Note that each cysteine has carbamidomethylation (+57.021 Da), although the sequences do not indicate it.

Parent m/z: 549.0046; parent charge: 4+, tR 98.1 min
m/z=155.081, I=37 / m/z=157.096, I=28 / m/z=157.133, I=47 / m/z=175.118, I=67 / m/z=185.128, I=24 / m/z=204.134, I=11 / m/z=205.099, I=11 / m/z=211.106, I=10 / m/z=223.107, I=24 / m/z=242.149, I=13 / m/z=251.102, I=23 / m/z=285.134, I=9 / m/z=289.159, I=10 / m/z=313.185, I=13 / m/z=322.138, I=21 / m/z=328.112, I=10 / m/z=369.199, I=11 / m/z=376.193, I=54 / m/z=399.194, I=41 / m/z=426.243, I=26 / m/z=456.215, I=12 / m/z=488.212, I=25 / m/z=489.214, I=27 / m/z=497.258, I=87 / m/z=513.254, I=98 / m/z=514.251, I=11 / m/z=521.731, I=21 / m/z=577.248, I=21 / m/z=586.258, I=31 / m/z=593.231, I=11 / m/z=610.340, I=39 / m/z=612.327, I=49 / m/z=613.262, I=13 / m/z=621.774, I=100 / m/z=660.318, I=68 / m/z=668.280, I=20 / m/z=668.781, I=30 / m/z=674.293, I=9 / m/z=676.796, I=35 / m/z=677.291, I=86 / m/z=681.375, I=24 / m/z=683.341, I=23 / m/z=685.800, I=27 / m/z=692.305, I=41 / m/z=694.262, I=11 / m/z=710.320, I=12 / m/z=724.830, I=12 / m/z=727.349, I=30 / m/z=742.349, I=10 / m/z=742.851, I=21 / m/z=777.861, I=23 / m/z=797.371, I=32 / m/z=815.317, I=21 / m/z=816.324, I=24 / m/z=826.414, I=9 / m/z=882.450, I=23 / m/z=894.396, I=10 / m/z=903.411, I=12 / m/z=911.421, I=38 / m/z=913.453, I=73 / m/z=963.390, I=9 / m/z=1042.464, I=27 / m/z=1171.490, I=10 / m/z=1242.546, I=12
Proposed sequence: VGTMSYALQAEMNHFHSNR
Estimated probability: 0.99
PTMs: none
Molecular formula: C93H141N29O29S2
Precursor error: +0.1 ppm
Explained intensity: 61%
Bond coverage: 14 of 18
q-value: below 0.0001
Source protein: Sorting nexin-9 (Snx9, Q91VH2)
Order not fixed by the main ion series: V1-G2, T3-Y6
Annotation: 621.774 (y10++), 513.254 (y4), 677.291 (y11-NH3++), 660.318 (y5), 175.118 (y1), 376.193 (y3), 157.133 (internal-AL-CO), 399.194 (y6++), 692.305 (b7-H2O), 911.421 (y7), 676.796 (y11-H2O++), 797.371 (y6), 586.258 (y9++), 157.096 (b2), 685.800 (y11++), 1042.464 (y8), 185.128 (internal-AL), 223.107 (internal-SY-CO), 777.861 (y13++), 251.102 (internal-SY), 322.138 (internal-SYA), 521.731 (y8++), 577.248 (y9-H2O++), 613.262 (y10-NH3++), 313.185 (internal-ALQ), 242.149 (internal-LQ), 1242.546 (y10), 710.320 (b7), 456.215 (y7++), 289.159 (y2), 742.349 (y12++), 894.396 (y7-NH3), 1171.490 (y9), 285.134 (internal-HF)

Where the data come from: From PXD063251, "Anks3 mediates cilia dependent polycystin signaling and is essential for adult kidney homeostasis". In terms of species, the sample is from Mus musculus. Sample conditions: strain: Pkd1 flox/flox; Pax8rtTA; TetOCre; material: primary kidney cell culture; extract: anti-Anks3 immunoprecipitate, 75 kDa gel band. Proteolysis: trypsin. These spectra were measured on Q Exactive Plus.